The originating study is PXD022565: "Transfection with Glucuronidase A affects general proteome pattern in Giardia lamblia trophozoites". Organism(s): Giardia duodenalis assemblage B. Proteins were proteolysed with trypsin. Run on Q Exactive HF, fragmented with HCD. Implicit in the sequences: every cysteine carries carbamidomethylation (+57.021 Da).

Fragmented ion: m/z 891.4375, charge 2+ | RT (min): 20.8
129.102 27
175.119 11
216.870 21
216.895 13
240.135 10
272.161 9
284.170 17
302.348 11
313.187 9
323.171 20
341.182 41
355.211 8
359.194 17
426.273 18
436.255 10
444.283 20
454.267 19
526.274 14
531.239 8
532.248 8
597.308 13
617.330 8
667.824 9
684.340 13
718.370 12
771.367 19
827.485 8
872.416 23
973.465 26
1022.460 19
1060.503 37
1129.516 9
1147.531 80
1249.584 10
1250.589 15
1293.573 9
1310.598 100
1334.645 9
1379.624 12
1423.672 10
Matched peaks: 284.170 (y2+) | 355.211 (y3+) | 526.274 (y5+) | 597.308 (y6+) | 684.340 (y7+) | 771.367 (y8+) | 872.416 (y9+) | 973.465 (y10+) | 1060.503 (y11+) | 1147.531 (y12+) | 1310.598 (y13+) | 1423.672 (y14+) | 272.161 (b3+) | 359.194 (b4+) | 129.102 (y1-H2O+) | 1129.516 (y12-H2O+) | 1293.573 (y13-NH3+) | 341.182 (b4-H2O+) | 454.267 (b5-H2O+) | 617.330 (b6-H2O+)
Peptide: LGTSIYSSTTSSAGNAHK
P(correct): 0.99
PTMs: none
Monoisotopic mass: 1780.8592 Da
Mass error: +0.7 ppm
Matched intensity: 66%
Backbone bonds with an ion: 13 of 17
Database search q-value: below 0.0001
Neutral mass: 1780.860 Da